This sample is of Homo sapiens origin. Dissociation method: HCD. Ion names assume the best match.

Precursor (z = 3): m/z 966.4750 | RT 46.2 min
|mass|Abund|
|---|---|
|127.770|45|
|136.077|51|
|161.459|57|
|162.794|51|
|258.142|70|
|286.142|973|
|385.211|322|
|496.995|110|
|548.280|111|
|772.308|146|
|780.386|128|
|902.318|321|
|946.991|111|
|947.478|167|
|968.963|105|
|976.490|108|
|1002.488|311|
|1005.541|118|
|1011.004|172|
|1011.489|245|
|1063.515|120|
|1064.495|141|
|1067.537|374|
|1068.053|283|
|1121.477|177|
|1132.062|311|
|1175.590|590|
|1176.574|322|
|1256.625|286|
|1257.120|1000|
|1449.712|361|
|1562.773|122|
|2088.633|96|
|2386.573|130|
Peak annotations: 1005.541 = y9, 1449.712 = y13, 1562.773 = y14, 1011.004 = y18^2, 1067.537 = y19^2, 1132.062 = y20^2, 1175.590 = y21^2, 1257.120 = y22^2, 947.478 = y25^3, 286.142 = b3, 385.211 = b4, 548.280 = b5, 1002.488 = y18-NH3^2, 258.142 = a3, 136.077 = Imm-Y
Match: GDLVYSEIQTTQLGEEEEAN[Deamidated]TSRTLL
Probability correct: 0.90
Theoretical neutral mass: 2896.3826 Da
Error: +7.1 ppm
Share of listed intensity explained: 63%
Protein: Fc receptor-like protein 4 (FCRL4, Q96PJ5)
Observed mass: 2896.403 Da